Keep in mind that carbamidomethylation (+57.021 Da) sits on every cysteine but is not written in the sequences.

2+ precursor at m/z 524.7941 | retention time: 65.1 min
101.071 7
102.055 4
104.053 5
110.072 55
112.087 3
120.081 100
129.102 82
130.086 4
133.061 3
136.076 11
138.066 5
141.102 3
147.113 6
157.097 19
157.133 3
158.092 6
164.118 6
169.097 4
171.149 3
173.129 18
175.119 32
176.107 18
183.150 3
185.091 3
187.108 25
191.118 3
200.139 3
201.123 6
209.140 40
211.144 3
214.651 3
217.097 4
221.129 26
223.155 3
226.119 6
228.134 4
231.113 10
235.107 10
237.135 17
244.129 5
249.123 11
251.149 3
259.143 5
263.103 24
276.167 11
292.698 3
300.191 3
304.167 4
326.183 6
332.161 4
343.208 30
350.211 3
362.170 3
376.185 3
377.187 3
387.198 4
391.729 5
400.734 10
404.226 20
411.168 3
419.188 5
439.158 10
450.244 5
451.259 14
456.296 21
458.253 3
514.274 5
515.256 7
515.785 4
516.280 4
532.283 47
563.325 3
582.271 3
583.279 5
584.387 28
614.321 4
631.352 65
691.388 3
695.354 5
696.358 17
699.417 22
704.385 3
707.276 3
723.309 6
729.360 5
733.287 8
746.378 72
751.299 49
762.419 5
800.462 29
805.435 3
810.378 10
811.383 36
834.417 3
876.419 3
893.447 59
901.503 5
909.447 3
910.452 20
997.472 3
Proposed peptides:
1. FTTDKLPAR (near certain, 99%)
Chemical formula: C47H77N13O14
Theoretical neutral mass: 1047.5713 Da
Share of listed intensity explained: 28%
Backbone bonds with an ion: 7 of 8
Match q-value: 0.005
Neutral mass: 1047.574 Da
Marked peaks: immonium R-NH3 = 112.087 | immonium F = 120.081 | y1-NH3 = 158.092 | y1 = 175.119 | a2 = 221.129 | b2-H2O = 231.113 | b2 = 249.123 | y5++ = 292.698 | y3-NH3 = 326.183 | b3-H2O = 332.161 | y3 = 343.208 | y6++ = 350.211 | y7-H2O++ = 391.729 | y7++ = 400.734 | y8++ = 451.259 | y4 = 456.296 | precursor-H2O++ = 515.785 | precursor-NH3++ = 516.280 | y5 = 584.387 | y6 = 699.417 | y7 = 800.462 | y8 = 901.503

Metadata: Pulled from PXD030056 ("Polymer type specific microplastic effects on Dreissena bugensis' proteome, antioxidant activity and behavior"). The origin of the sample is Dreissena rostriformis bugensis. The sample was digested using trypsin. The instrument was Q Exactive HF-X.